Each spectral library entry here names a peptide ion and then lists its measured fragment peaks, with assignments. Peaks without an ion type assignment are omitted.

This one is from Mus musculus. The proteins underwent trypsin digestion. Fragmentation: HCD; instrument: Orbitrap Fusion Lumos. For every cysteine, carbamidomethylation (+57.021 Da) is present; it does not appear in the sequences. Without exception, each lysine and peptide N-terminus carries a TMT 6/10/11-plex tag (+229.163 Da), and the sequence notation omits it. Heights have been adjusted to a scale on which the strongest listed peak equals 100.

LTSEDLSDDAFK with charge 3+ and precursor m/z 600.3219
120.081	13	imm(F)
175.071	2	int SD-CO
183.113	1	int LS-H2O
185.056	2	int SD-H2O
199.071	1	int SE-H2O
201.123	4	int LS
203.066	8	int SD
217.082	1	int SE
229.118	1	int DL
230.170	17	whole tag
231.061	4	int DD
262.176	1	y2^2
300.083	1	int SDD-H2O
302.099	1	int DDA
315.259	3	a1
318.093	9	int SDD
332.109	1	int SED
343.254	9	b1
376.276	46	y1
444.302	9	b2
503.339	1	a3
513.324	3	b3-H2O
523.344	50	y2
531.334	8	b3
594.381	17	y3
632.382	4	a4
642.365	1	b4-H2O
660.376	14	b4
709.408	9	y4
757.393	4	b5-H2O
775.403	100	b5
806.424	1	y5-H2O
824.435	6	y5
860.491	2	a6
888.487	11	b6
889.490	12	b6 iso1
893.455	1	y6-H2O
911.467	4	y6
912.470	4	y6 iso1
957.508	1	b7-H2O
975.518	2	b7
1090.546	2	b8
1091.549	3	b8 iso1
1205.571	3	b9
Estimated confidence: confident

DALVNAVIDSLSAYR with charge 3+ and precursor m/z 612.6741
136.075	10	imm(Y)
158.092	9	y1-NH3
173.128	3	int SL-CO
175.119	18	y1
186.087	4	int NA
201.123	5	int SL
203.066	3	int DS
214.119	8	int VN
229.118	6	int ID
230.170	10	whole tag
285.156	2	int VNA
298.139	7	int IDS-H2O
316.150	5	int IDS
321.155	13	y2-NH3
338.182	4	y2
345.197	7	b1
388.239	5	a2
392.193	4	y3-NH3
409.219	5	y3
416.234	29	b2
479.224	3	y4-NH3
496.251	21	y4
501.323	10	a3
529.318	100	b3
600.393	6	a4
609.335	9	y5
628.387	65	b4
678.357	2	y6-H2O
696.367	48	y6
714.435	4	a5
742.429	76	b5
785.471	9	a6
793.383	3	y7-H2O
811.394	47	y7
813.466	62	b6
906.467	4	y8-H2O
907.468	5	y8-H2O iso1
912.535	11	b7
913.538	11	b7 iso1
924.478	53	y8
925.481	53	y8 iso1
1023.547	10	y9
1024.550	12	y9 iso1
1094.582	4	y10
Estimated confidence: confident

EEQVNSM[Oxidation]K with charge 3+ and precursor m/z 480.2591
230.170	28	whole tag
359.213	13	b1
376.275	42	y1
459.313	14	y2-CH4SO
460.261	10	a2
488.255	45	b2
523.311	9	y2
546.344	27	y3-CH4SO
588.319	25	a3
610.342	10	y3
616.314	100	b3
660.386	14	y4-CH4SO
687.387	12	a4
715.383	17	b4
Estimated confidence: confident

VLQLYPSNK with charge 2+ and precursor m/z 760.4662
136.076	5	imm(Y)
230.170	100	whole tag
242.150	9	int LQ
249.160	3	int LY-CO
277.155	3	int LY
301.244	30	a1
329.239	42	b1
355.234	3	int LQL
376.276	23	y1
414.328	5	a2
442.323	29	b2
473.293	2	y2-NH3
490.319	8	y2
542.386	6	a3
570.381	59	b3
577.351	8	y3
655.471	8	a4
656.392	5	y4-H2O
674.403	80	y4
683.465	34	b4
818.533	5	a5
837.466	23	y5
846.528	20	b5
950.550	7	y6
1061.591	5	y7-NH3
1078.609	3	y7
1191.691	3	y8
Estimated confidence: confident

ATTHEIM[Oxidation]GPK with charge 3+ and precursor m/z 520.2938
230.170	19	whole tag
237.168	7	y2^2
267.109	3	int HE
273.213	2	a1
301.208	5	b1
307.198	6	y4-CH4SO^2
311.680	11	b4-H2O^2
320.685	69	b4^2
339.197	3	y4^2
376.201	3	b5-H2O^2
376.276	28	y1
385.206	100	b5^2
402.256	15	b2
432.743	3	b6-H2O^2
441.749	11	b6^2
473.329	47	y2
475.309	9	a3
485.293	20	b3-H2O
498.962	7	prec-CH4SO^3
503.303	86	b3
512.340	3	y3-H2O
515.266	5	b7^2
530.351	81	y3
612.368	15	a4
613.388	74	y4-CH4SO
622.352	5	b4-H2O
640.362	39	b4
659.375	2	y4-H2O
677.386	22	y4
726.472	24	y5-CH4SO
741.410	10	a5
769.405	28	b5
790.471	7	y5
854.495	2	a6
855.514	8	y6-CH4SO
882.489	4	b6
919.513	2	y6
Estimated confidence: confident

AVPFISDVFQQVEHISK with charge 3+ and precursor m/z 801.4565
120.081	63	imm(F)
230.170	74	whole tag
301.207	27	b1
372.281	13	a2
376.276	67	y1
400.276	51	b2
463.308	100	y2
560.272	11	int PFISD
576.392	44	y3
644.396	49	b4
713.451	26	y4
757.477	20	b5
842.493	28	y5
941.560	19	y6
959.538	81	b7
1058.607	33	b8
1205.673	17	b9
Estimated confidence: confident